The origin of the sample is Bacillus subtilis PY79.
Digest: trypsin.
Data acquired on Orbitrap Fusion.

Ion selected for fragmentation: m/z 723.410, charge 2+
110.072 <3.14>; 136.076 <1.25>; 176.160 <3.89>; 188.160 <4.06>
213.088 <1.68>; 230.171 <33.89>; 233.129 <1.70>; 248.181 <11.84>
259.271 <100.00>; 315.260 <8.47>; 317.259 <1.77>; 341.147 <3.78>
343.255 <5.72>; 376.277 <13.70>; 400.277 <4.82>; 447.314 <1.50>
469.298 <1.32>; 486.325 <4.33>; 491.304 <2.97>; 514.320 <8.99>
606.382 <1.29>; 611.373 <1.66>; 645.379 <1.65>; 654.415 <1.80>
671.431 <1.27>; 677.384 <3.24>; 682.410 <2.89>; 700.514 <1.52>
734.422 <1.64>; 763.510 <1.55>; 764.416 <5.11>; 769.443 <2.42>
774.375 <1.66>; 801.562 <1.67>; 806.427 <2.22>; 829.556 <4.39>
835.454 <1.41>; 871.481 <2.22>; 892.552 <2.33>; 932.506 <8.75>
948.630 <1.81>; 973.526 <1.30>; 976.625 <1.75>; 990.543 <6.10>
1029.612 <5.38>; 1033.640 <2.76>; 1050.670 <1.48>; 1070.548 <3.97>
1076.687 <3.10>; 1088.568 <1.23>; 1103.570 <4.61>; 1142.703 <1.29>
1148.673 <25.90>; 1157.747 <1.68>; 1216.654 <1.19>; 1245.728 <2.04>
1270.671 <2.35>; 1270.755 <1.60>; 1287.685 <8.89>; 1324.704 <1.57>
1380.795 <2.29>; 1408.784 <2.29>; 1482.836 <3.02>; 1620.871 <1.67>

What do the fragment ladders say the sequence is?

Taking the precursor at m/z 723.410 with its charge of 2+, we get a neutral mass of 1444.805 Da.

y series | from C-terminus | start H2O + H+ (19.018):
y1 376.277: +357.259 = K(+229.16)
y2 491.304: +115.027 = D
y3 677.384: +186.080 = W
y4 764.416: +87.032 = S
y5 835.454: +71.038 = A
y6 932.506: +97.052 = P
y8 1103.570: +171.064 = a gap that fits G + N (order open)
Delta mass, final y ion to intact peptide (MH+): 342.24 = L/I with the terminal +229.16

b series, read from the N-terminus, beginning at a proton (1.007):
b1 343.255: +342.248 = L/I with the terminal +229.16
b2 400.277: +57.022 = G
b3 514.320: +114.043 = N
b4 611.373: +97.053 = P
b5 682.410: +71.037 = A
b6 769.443: +87.033 = S
b8 1070.548: +301.105 = a gap that fits D + W (order open)
Remainder from the last b ion to MH+ minus water: 357.25 = K(+229.16)

Peptide matched to the spectrum: [TMT6plex]-IGNPASWDK[TMT6plex], computed mass 1444.808 Da. Note that the steps do not separate L from I.

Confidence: secure
Matched peaks: 376.277 y1, 491.304 y2, 677.384 y3, 764.416 y4, 835.454 y5, 932.506 y6, 1103.570 y8, 343.255 b1, 400.277 b2, 514.320 b3, 611.373 b4, 682.410 b5, 769.443 b6, 1070.548 b8, 315.260 a1, 486.325 a3, 654.415 a5, 230.171 cleaved tag